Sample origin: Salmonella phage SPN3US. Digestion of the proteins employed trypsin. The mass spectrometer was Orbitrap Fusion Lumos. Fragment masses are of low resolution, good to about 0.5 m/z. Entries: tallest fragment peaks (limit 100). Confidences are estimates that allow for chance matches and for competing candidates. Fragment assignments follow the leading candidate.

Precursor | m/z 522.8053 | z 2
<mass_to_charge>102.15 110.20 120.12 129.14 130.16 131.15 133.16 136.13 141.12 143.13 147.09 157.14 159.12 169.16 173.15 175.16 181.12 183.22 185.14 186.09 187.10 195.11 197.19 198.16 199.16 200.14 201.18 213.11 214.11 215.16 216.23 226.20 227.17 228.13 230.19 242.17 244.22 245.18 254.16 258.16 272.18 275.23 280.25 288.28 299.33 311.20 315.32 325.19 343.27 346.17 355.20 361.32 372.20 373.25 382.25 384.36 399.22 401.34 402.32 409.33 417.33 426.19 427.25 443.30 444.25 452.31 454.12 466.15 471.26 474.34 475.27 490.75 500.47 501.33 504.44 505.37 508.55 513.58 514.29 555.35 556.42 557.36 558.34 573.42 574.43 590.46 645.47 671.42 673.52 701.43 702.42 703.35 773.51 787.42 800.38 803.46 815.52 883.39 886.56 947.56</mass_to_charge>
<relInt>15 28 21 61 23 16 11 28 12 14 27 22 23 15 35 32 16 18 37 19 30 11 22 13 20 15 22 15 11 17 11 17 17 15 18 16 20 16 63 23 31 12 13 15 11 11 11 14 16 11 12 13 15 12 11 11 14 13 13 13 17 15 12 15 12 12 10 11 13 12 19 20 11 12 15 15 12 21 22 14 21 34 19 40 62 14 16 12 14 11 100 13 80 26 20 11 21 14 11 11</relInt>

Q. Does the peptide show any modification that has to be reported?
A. No modification to report.

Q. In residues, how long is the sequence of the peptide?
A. Residue count: 11.

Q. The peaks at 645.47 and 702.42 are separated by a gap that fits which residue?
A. The difference is 56.95, which corresponds to glycine (G), residue mass 57.02.

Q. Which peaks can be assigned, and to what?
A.
129.14: y1-H2O
141.12: b2-H2O
147.09: y1
159.12: b2
242.17: y2-H2O
244.22: a3
254.16: b3-H2O
272.18: b3
325.19: b4-H2O
343.27: b4
361.32: y3
382.25: b5-H2O
471.26: b6
475.27: y4
557.36: y5-NH3
574.43: y5
645.47: y6
702.42: y7
703.35: y7 isotope
773.51: y8
886.56: y9

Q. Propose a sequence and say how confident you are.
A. ASLAGAVNTLK
Est. probability: 0.99
Runners-up: none found

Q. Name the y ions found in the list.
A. y1, y3, y4, y5, y6, y7, y8 and y9.

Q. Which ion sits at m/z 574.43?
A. m/z 574.43 is labelled y5, which refers to the last 5 residues (VNTLK), charge 1+.

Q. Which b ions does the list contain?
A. b2, b3, b4 and b6.